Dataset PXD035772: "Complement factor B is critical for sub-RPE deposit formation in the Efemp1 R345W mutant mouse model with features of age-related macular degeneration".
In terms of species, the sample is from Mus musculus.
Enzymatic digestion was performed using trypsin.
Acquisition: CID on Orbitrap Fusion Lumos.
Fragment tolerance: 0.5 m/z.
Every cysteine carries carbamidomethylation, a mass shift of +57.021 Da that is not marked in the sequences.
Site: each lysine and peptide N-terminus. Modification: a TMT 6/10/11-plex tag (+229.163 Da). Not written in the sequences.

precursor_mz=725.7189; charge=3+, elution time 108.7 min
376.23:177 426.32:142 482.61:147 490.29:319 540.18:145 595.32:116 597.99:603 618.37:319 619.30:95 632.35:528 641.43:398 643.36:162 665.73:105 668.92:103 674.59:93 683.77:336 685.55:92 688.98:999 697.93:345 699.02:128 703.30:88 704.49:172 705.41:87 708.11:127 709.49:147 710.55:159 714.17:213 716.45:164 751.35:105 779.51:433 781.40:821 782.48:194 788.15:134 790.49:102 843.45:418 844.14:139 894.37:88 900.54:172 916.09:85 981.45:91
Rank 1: DLHQQLDDSIYQNK, probability 0.99
Molecular formula: C89[13C]8H153N23[15N]2O31; Calculated monoisotopic mass: 2174.1373 Da; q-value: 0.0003; Species: Mus musculus; Stretches of unproven order: L2-H3, L6-D8
Annotation:
376.23 177 y1
426.32 142 b5++
482.61 147 none
490.29 319 y2
540.18 145 none
595.32 116 b3
597.99 603 b8++
618.37 319 y3
619.30 95 y3 13C
632.35 528 b9-H2O++
641.43 398 b9++
643.36 162 none
665.73 105 none
668.92 103 none
674.59 93 none
683.77 336 none
685.55 92 none
688.98 999 b10-H2O++
697.93 345 b10++
699.02 128 none
703.30 88 none
704.49 172 none
705.41 87 none
708.11 127 none
709.49 147 none
710.55 159 none
714.17 213 none
716.45 164 none
751.35 105 none
779.51 433 b11++
781.40 821 y4
782.48 194 y4 13C
788.15 134 none
790.49 102 none
843.45 418 b12++
844.14 139 none
894.37 88 y5
900.54 172 b13++
916.09 85 y13++
981.45 91 y6